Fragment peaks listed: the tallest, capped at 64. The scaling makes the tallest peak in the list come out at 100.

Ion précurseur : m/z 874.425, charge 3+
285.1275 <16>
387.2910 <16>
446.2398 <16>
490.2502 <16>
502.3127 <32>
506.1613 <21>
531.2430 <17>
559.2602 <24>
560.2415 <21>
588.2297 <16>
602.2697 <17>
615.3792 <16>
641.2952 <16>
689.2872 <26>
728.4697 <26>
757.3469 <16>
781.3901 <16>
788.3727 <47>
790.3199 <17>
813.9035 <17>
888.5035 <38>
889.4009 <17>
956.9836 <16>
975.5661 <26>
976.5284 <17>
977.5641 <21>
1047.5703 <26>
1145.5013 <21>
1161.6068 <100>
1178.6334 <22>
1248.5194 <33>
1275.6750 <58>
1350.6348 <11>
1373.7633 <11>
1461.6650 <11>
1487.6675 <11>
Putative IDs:
- ALSC[+57.0215]QEVTDDEVLDASC[+57.0215]LLDVLR, fairly confident
Modified residues: carbamidomethylation on C4 and carbamidomethylation on C17; Matched intensity: 40%; Bond coverage: 9 of 22; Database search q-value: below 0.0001; Neutral mass: 2620.253 Da; Order taken from the database: A1-Q5, D9-E11, V12-L13, D14-S16, L19-R23
Peak assignments:
y(5): 615.3792
y(6): 728.4697
y(7): 888.5035
y(10): 1161.6068
y(12): 1373.7633
b(5): 560.2415
b(6): 689.2872
b(7): 788.3727
b(8): 889.4009
b(11): 1248.5194

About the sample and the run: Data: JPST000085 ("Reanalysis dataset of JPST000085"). Origin (species): Homo sapiens. Conditions of this sample: strain: 585A1 induced pluripotent stem cell line; material: cells. Proteins were digested with trypsin. The mass spectrometer used for acquisition was TripleTOF 5600.